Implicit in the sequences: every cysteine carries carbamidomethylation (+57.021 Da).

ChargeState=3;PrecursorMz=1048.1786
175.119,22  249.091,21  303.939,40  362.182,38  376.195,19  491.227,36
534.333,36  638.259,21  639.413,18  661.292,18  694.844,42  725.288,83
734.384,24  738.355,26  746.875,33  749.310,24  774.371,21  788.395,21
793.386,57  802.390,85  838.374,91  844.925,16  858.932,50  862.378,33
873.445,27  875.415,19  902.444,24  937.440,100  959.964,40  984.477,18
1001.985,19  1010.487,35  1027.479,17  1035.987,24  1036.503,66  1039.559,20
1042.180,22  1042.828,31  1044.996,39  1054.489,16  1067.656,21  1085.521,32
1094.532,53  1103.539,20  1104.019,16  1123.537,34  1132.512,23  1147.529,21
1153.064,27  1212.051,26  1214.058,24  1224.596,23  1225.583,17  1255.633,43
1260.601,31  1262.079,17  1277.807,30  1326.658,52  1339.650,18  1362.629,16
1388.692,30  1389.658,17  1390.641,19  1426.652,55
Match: [-17.0265]-QIHEEEIRELQSQISDTSVVLSM[+15.9949]DNSR
How sure: 90%
PTMs: cyclisation to pyroglutamate on the N-terminus and oxidation on M23
Molecular formula: C129H212N38O51S
Cleavages seen: 21 of 26
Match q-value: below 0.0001
Species: Mus musculus
Measured neutral mass: 3141.514 Da
Order not shown by the fragments: Q1-H3, R8-E9, N25-S26
Peak annotations: 175.119 is y1, 362.182 is b3, 376.195 is y3, 491.227 is b4, 638.259 is y5, 661.292 is y6-CH4SO, 694.844 is b11++, 725.288 is y6, 738.355 is b12++, 749.310 is b6, 774.371 is y7-CH4SO, 793.386 is b13-H2O++, 802.390 is b13++, 838.374 is y7, 858.932 is b14++, 862.378 is b7, 873.445 is y8-CH4SO, 902.444 is b15++, 937.440 is y8, 959.964 is b16++, 1001.985 is b17-NH3++, 1010.487 is b17++, 1036.503 is y9, 1042.180 is parent-H2O+++, 1044.996 is b18-H2O++, 1054.489 is y19-NH3++, 1094.532 is b19-H2O++, 1103.539 is b19++, 1123.537 is y10, 1147.529 is b9, 1153.064 is b20++, 1224.596 is y11, 1260.601 is b10, 1326.658 is b23++, 1388.692 is b11, 1426.652 is y13

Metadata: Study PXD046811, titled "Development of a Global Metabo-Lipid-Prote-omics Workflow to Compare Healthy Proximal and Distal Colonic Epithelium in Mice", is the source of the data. The sample is from Mus musculus. The sample: genotype: wild type; health: healthy. Enzyme: trypsin. Mass spectrometer: Q Exactive HF-X. Fragmentation method: HCD.